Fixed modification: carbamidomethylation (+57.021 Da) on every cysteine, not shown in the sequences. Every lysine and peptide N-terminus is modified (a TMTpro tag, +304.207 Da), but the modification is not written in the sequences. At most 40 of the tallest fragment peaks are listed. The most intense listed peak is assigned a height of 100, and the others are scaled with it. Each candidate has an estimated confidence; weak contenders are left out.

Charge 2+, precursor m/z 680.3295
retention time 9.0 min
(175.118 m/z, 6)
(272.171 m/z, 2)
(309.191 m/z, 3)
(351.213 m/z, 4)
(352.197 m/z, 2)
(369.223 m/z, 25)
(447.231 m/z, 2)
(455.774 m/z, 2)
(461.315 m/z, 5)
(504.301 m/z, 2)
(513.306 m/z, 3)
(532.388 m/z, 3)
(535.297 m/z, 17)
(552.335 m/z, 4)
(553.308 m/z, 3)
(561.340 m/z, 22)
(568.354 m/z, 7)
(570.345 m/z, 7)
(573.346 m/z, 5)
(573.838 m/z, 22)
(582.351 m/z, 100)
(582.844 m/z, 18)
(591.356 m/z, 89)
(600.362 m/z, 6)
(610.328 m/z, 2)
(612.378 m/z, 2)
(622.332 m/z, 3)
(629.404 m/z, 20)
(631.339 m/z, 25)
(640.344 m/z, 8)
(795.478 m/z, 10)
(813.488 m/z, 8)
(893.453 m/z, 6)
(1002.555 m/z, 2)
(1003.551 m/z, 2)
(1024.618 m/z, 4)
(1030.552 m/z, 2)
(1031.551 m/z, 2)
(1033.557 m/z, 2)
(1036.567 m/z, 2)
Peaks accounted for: 175.118 y1 +R, 272.171 y2 +P, 369.223 y3 +P, 461.315 b1 +R, 351.213 y3-H2O, 352.197 y3-NH3, 535.297 y5-H3PO4, 629.404 b3-H3PO4, 893.453 b5-H3PO4, 447.231 b5-H3PO4²⁺, 532.388 a2, 631.339 parent-H3PO4²⁺
Top hit: RVS[Phospho]PS[Phospho]PPR
Est. probability: 99%
Competing matches: none close
Modifications: phosphorylation on S3 and phosphorylation on S5
Molecular formula: C46[13C]7H93N15[15N]2O20P2
Theoretical neutral mass: 1358.6434 Da
Mass error: +0.8 ppm
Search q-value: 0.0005
Protein's organism: Homo sapiens
Neutral mass: 1358.644 Da
Order not fixed by the main ion series: V2-S5

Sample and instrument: The sample is from Homo sapiens. Recorded for this sample: strain: RPE1; material: cells; tmt mix: wild type and Cdh1 mutant, barasertib and untreated. The proteins were cleaved with trypsin. The mass spectrometer used was Orbitrap Eclipse, with HCD as the fragmentation method.